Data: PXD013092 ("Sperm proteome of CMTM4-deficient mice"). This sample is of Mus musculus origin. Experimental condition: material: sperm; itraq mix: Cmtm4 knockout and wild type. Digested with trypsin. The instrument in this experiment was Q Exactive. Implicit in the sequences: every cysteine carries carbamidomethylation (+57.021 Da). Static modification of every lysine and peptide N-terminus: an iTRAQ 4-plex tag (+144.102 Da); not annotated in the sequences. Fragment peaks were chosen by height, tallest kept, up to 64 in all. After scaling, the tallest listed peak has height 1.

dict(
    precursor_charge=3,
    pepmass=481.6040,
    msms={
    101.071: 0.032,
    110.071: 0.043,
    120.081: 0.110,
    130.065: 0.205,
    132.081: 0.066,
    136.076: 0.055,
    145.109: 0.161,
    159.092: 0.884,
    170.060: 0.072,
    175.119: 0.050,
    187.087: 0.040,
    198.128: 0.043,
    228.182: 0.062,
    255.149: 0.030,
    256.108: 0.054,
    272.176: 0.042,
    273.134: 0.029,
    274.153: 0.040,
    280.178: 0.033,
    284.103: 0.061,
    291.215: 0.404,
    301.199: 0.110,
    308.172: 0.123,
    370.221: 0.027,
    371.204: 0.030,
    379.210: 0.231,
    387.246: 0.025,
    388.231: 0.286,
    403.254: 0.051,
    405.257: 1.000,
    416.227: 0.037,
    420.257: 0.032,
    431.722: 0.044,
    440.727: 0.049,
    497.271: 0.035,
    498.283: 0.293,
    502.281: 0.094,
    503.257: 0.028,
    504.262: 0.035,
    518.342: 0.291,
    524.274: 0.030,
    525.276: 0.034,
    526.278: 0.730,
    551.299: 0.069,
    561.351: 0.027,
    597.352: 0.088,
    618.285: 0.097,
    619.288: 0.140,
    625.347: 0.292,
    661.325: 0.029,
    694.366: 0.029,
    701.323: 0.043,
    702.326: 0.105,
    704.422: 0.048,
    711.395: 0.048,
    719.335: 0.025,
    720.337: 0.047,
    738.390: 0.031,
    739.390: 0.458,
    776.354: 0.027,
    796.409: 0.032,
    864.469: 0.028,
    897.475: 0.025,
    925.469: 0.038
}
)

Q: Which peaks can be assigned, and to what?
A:
120.081 F immonium
136.076 Y immonium
145.109 cleaved tag
159.092 W immonium
280.178 a1+
291.215 y1+
308.172 b1+
379.210 b2+
387.246 y2-H2O+
388.231 y2-NH3+
405.257 y2+
498.283 a3+
518.342 y3+
526.278 b3+
597.352 a4+
625.347 b4+
704.422 y4+
711.395 a5+
739.390 b5+
897.475 a6+
925.469 b6+

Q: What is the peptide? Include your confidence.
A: YAFVNWINK (confidence 99%)

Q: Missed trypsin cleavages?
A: It has none.

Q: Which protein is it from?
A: Plastin-2 (Lcp1, Q61233), residues 124 to 132; number of other genes with the same peptide: 1.

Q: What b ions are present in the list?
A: b1, b2, b3, b4, b5 and b6.